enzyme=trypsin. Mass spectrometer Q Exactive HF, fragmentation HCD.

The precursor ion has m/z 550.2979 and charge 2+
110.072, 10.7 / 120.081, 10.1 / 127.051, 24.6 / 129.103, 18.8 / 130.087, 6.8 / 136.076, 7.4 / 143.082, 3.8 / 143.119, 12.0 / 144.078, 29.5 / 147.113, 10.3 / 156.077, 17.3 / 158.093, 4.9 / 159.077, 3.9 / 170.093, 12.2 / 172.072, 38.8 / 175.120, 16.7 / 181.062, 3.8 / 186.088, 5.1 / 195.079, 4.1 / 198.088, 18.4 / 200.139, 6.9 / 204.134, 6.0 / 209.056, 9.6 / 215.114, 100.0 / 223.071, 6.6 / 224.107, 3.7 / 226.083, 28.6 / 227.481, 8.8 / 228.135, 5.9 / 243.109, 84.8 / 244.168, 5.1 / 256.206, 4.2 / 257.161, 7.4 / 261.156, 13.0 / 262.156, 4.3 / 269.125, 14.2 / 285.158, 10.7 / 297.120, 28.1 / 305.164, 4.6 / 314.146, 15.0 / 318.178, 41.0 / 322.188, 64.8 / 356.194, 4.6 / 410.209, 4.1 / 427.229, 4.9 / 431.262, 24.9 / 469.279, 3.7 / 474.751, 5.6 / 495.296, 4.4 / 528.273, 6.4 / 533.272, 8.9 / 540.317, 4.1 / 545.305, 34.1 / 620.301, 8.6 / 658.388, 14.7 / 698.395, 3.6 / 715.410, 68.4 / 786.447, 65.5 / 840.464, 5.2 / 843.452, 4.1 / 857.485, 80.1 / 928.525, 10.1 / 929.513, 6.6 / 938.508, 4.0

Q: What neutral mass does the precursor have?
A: 1098.581 Da. Working: subtract the proton mass 1.00728 from the m/z, then multiply by 2.

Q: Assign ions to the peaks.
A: 129.103 [y1-H2O] | 130.087 [y1-NH3] | 143.082 [int. AA] | 144.078 [a1] | 147.113 [y1] | 172.072 [b1] | 200.139 [int. LN-CO] | 204.134 [y2] | 215.114 [a2] | 226.083 [b2-NH3] | 228.135 [int. LN] | 243.109 [b2] | 261.156 [y3] | 285.158 [int. GLN] | 297.120 [b3-NH3] | 314.146 [b3] | 318.178 [y4] | 356.194 [int. AGLN] | 431.262 [y5] | 528.273 [y6-NH3] | 545.305 [y6] | 658.388 [y7] | 715.410 [y8] | 786.447 [y9] | 840.464 [y10-NH3] | 857.485 [y10] | 928.525 [y11]

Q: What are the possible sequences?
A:
  [Carbamidomethyl]-NAAAGLNLGGGK: highly likely

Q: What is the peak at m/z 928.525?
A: The ion observed at m/z 928.525 is y11. It represents the last 11 residues (AAAGLNLGGGK), charge 1+.

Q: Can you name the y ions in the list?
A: y1, y2, y3, y4, y5, y6, y7, y8, y9, y10 and y11.

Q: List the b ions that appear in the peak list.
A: b1, b2 and b3.